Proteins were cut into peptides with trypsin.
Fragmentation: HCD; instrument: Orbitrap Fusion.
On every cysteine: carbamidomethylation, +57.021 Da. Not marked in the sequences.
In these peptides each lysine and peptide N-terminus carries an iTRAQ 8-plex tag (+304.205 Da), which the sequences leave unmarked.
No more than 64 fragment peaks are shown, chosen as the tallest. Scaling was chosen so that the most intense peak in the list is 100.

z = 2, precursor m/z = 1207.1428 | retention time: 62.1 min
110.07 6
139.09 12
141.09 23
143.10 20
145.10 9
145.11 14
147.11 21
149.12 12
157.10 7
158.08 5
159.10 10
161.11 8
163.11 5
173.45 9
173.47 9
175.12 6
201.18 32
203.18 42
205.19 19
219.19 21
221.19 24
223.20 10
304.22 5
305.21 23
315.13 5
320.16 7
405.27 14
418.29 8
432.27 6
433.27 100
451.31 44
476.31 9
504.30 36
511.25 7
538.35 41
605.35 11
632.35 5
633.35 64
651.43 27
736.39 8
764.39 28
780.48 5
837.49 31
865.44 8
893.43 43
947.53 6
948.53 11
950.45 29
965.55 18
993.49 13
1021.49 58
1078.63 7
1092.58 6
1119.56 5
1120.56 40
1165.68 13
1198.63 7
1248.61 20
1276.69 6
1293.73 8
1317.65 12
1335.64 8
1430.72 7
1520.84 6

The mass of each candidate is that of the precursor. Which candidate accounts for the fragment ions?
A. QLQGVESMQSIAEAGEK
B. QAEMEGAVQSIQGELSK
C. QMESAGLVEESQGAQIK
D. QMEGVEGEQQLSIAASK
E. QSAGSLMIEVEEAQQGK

Candidate B, QAEMEGAVQSIQGELSK. Matches among the b and y ions: 2 for A, 20 for B, 2 for C, 3 for D and 2 for E.

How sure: 99%
Annotation: int. QGE = 315.13; a1 = 405.27; b1 = 433.27; y1 = 451.31; a2 = 476.31; b2 = 504.30; y2 = 538.35; a3 = 605.35; b3 = 633.35; y3 = 651.43; a4 = 736.39; b4 = 764.39; y4 = 780.48; y5 = 837.49; a5 = 865.44; b5 = 893.43; y6-H2O = 947.53; y6-NH3 = 948.53; b6 = 950.45; y6 = 965.55; a7 = 993.49; b7 = 1021.49; y7 = 1078.63; b8 = 1120.56; y8 = 1165.68; prec-NH3 2+ = 1198.63; b9 = 1248.61; y9-NH3 = 1276.69; y9 = 1293.73; b10-H2O = 1317.65; b10 = 1335.64; b11-H2O = 1430.72; y12 = 1520.84